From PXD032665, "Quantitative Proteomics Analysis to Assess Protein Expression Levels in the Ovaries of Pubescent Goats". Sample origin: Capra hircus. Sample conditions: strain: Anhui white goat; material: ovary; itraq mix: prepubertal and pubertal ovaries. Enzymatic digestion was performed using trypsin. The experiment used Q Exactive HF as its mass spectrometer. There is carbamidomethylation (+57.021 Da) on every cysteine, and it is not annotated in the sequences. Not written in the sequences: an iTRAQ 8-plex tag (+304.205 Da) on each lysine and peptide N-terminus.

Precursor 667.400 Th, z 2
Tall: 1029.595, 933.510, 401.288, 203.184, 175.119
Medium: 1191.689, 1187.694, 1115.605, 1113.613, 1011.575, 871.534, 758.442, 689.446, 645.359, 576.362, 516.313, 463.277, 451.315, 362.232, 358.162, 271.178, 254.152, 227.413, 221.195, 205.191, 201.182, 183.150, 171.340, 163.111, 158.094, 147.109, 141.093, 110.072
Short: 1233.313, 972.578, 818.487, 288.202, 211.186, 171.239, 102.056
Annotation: 175.119 = y1 | 288.202 = y2 | 401.288 = y3 | 516.313 = y4 | 645.359 = y5 | 758.442 = y6 | 871.534 = y7 | 972.578 = y8 | 362.232 = b1 | 463.277 = b2 | 576.362 = b3 | 689.446 = b4 | 818.487 = b5 | 933.510 = b6 | 158.094 = y1-NH3 | 271.178 = y2-NH3 | 358.162 = int LED | 102.056 = imm(E)
Top candidate: GTLLEDILR
Confidence: 0.99
Molecular formula: C52[13C]7H104N15[15N]O18; Matched intensity: 49%; Cleavages seen: 8 of 8; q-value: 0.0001; Measured neutral mass: 1332.785 Da; Order not fixed by the main ion series: none